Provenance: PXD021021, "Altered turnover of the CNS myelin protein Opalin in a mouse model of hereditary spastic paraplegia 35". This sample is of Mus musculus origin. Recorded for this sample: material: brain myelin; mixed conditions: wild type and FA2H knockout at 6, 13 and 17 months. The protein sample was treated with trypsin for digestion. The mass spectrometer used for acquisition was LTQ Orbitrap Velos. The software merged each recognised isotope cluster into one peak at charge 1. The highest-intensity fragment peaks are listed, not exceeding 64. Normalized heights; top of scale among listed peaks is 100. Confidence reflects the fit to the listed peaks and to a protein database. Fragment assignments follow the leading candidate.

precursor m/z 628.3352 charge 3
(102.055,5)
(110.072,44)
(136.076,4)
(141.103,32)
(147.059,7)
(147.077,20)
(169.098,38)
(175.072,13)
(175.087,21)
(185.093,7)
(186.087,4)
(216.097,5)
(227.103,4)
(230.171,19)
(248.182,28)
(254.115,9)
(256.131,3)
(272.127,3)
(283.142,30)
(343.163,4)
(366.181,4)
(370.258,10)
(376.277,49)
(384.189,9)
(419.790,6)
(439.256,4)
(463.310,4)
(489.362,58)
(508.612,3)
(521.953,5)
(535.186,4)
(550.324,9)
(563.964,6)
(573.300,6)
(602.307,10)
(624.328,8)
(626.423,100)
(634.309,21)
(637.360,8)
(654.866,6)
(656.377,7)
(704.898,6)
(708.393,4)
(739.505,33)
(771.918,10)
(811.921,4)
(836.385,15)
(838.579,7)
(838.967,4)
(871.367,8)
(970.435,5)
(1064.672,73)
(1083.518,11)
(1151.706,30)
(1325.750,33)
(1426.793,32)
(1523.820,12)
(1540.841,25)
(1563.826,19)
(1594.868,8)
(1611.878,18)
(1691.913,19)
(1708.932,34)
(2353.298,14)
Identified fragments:
mz,ion
102.055,E immonium
110.072,H immonium
141.103,internal PA-CO
147.077,a2
169.098,internal PA
175.072,b2
185.093,internal SP
186.087,internal AN
216.097,internal NT
227.103,internal PE
230.171,whole tag
254.115,b3-H2O
256.131,internal SPA
272.127,b3
283.142,internal PAN
343.163,b4
370.258,y4++
376.277,y1
384.189,internal PANT
419.790,y5++
439.256,internal PEVI
489.362,y2
626.423,y3
654.866,y9-NH3++
704.898,y10-H2O++
739.505,y4
838.579,y5
1064.672,y7
1151.706,y8
1325.750,y9
1426.793,y10
1523.820,y11-NH3
1540.841,y11
1611.878,y12
1691.913,y13-NH3
1708.932,y13
Putative peptide: SSPANTC[+71.0371]SPEVIHLK[+229.1629]
Confidence: confident
Formula: C78[13C]4H136N21[15N]O26S; Taxon: Mus musculus; Precursor neutral mass: 1881.984 Da